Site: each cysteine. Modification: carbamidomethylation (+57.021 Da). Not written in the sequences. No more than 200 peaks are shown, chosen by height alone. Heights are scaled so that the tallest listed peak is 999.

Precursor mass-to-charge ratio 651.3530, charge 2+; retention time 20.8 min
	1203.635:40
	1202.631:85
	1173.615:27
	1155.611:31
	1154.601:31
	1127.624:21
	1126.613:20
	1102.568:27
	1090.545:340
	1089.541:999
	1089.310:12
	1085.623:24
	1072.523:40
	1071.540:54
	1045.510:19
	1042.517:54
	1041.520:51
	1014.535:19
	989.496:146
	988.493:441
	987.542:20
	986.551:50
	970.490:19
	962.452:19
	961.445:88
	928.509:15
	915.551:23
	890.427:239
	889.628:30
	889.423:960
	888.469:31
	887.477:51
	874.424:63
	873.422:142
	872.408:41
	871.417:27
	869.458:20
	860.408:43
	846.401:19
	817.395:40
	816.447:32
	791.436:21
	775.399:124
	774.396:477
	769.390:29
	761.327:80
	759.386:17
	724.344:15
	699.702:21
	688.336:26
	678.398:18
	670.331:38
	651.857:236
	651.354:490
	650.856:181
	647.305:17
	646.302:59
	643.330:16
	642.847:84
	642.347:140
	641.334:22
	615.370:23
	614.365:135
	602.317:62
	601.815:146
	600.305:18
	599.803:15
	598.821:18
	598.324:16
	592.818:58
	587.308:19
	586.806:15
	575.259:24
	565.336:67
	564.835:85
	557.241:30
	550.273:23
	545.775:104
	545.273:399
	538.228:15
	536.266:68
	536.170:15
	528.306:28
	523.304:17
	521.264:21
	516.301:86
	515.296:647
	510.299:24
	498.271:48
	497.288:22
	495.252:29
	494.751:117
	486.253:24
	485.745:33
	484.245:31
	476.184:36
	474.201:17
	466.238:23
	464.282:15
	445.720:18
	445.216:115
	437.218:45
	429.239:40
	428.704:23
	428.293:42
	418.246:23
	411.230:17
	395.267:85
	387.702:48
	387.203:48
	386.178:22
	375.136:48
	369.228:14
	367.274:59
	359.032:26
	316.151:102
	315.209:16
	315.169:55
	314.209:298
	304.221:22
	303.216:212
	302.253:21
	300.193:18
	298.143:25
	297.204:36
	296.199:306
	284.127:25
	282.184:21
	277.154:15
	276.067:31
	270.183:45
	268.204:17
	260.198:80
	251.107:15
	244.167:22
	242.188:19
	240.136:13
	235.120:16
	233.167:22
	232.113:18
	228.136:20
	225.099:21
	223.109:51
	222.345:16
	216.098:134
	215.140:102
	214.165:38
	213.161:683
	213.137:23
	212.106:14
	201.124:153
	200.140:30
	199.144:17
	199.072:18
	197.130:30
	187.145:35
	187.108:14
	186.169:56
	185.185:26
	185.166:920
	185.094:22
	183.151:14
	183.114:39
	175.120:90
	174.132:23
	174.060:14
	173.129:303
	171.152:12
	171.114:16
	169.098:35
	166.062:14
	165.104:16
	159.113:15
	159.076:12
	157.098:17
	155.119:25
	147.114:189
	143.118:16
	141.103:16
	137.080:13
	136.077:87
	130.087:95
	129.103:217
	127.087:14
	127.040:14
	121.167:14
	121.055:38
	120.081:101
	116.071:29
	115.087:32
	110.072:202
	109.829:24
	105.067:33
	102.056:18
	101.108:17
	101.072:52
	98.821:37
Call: VLTVDCVPDRK, probability 99%
Mods: only the fixed ones
Theoretical neutral mass: 1300.6809 Da
Share of listed intensity explained: 73%
Protein's organism: Equus caballus
Neutral mass: 1300.691 Da
Fragment annotation:
101.108  K immonium
129.103  y1-H2O
130.087  y1-NH3
147.114  y1
173.129  internal-TV-CO
174.132  internal-TV-CO isotope
183.114  internal-TV-H2O
185.166  a2
186.169  a2 isotope
187.145  internal-LT-CO
197.130  internal-VP
201.124  internal-TV
213.161  b2
214.165  b2 isotope
215.140  internal-LT
276.067  internal-DC
296.199  b3-H2O
297.204  b3-H2O isotope
298.143  internal-TVD-H2O
303.216  y2
304.221  y2 isotope
314.209  b3
315.209  b3 isotope
316.151  internal-TVD
375.136  internal-VDC
387.702  y6++
395.267  b4-H2O
418.246  y3
429.239  internal-LTVD
445.216  y7++
445.720  y7++ isotope
474.201  internal-VDCV
476.184  internal-TVDC
485.745  y8-H2O++
494.751  y8++
495.252  y8++ isotope
497.288  y4-H2O
498.271  y4-NH3
510.299  b5-H2O
515.296  y4
516.301  y4 isotope
528.306  b5
536.266  y9-H2O++
545.273  y9++
545.775  y9++ isotope
601.815  y10++
602.317  y10++ isotope
614.365  y5
615.370  y5 isotope
642.347  precursor-H2O++
642.847  precursor-H2O++ isotope
651.354  precursor++
651.857  precursor++ isotope
670.331  b6-H2O
688.336  b6
769.390  b7-H2O
774.396  y6
775.399  y6 isotope
871.417  y7-H2O
889.423  y7
890.427  y7 isotope
970.490  y8-H2O
988.493  y8
989.496  y8 isotope
1071.540  y9-H2O
1072.523  y9-NH3
1089.541  y9
1090.545  y9 isotope
1202.631  y10
1203.635  y10 isotope

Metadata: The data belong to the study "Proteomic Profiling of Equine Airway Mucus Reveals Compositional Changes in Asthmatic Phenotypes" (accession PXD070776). Source organism: Equus caballus. The study asks how the protein composition of airway mucus changes in equine asthma. Mucus was isolated from bronchoalveolar lavage fluid of healthy horses and of horses with mild to moderate or severe asthma, mostly in technical triplicate, and quantified by label-free proteomics. Conditions of this sample: material: airway mucus from bronchoalveolar lavage fluid; extract: Alcian Blue precipitated mucus pellet, FASP tryptic digest. Digestion was done with trypsin. Fragmentation: HCD; instrument: Q Exactive HF.